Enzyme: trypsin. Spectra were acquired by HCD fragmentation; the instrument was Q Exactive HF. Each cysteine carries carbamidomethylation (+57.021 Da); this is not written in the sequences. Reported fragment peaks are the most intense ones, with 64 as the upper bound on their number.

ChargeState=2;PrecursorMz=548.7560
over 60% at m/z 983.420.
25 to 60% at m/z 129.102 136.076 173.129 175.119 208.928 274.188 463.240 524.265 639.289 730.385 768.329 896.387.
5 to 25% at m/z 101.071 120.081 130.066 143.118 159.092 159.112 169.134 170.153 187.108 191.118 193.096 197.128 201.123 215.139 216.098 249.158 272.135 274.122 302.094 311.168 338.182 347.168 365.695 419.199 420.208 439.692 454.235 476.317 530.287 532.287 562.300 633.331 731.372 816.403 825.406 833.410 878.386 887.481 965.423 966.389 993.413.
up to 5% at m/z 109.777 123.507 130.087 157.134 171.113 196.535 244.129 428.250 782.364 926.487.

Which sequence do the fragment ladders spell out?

A neutral mass of 1095.497 Da follows from the precursor at m/z 548.7560 with charge 2+.

y ions read from the C-terminal end; the starting point is water plus a proton (19.018):
y1 175.119: +156.101 = R
y2 338.182: +163.063 = Y
y3 524.265: +186.083 = W
y4 639.289: +115.024 = D
y5 768.329: +129.040 = E
y6 896.387: +128.058 = Q
y7 983.420: +87.033 = S
Spacing between the final y ion and MH+: 113.08 = L/I

ISQEDWYR is the matched peptide, and its calculated mass is 1095.499 Da. The ladders do not distinguish L from I.

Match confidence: 99%
Peak annotations:
Q immonium 101.071
Y immonium 136.076
W immonium 159.092
a_2 173.129
y_1 175.119
b_2 201.123
internal-SQ 216.098
b_3-H2O 311.168
y_2 338.182
y_6-H2O 2+ 439.692
y_3 524.265
y_4 639.289
y_5 768.329
y_6-H2O 878.386
y_6 896.387
y_7-NH3 966.389
y_7 983.420